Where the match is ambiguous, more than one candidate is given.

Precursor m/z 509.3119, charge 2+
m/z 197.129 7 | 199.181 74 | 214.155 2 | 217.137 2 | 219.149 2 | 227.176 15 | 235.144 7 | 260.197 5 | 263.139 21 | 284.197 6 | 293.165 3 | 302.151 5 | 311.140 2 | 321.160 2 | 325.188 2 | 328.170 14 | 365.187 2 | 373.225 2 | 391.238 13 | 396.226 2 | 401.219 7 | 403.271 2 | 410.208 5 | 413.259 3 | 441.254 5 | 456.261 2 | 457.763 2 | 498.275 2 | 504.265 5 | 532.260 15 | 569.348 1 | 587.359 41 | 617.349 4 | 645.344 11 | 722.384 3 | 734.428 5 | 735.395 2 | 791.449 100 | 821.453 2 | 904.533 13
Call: LIGFPVMIK 0.99
Molecular formula: C50H84N10O10S; Intensity explained: 76%; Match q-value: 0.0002; Source protein: Acetyl-CoA carboxylase, mitochondrial (HFA1, P32874); Taxon: Saccharomyces cerevisiae
Identified fragments:
y2	260.20
y3	391.24
y5	587.36
y6	734.43
y7	791.45
y7^2+	396.23
y8	904.53
b2	227.18
b3	284.20
y3-H2O	373.23
b4-H2O	413.26
a2	199.18
int. PV	197.13
int. GFP	302.15
int. PVM	328.17
int. GFPV	401.22
int. PVMI	441.25

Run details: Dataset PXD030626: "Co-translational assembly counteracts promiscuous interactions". The sample was prepared from Saccharomyces cerevisiae. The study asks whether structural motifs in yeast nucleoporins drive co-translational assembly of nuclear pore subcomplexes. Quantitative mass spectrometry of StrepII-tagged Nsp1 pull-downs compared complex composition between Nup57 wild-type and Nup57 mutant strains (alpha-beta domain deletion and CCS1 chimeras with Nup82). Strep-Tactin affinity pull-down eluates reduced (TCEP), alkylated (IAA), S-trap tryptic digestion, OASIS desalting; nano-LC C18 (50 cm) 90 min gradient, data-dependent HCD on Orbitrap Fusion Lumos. Recorded for this sample: material: affinity pull-down eluate. The protein sample was treated with trypsin for digestion. Note that the instrument was Orbitrap Fusion Lumos. Peaks come from MaxQuant's processed lists, in which most multiply charged fragments are given as 1+.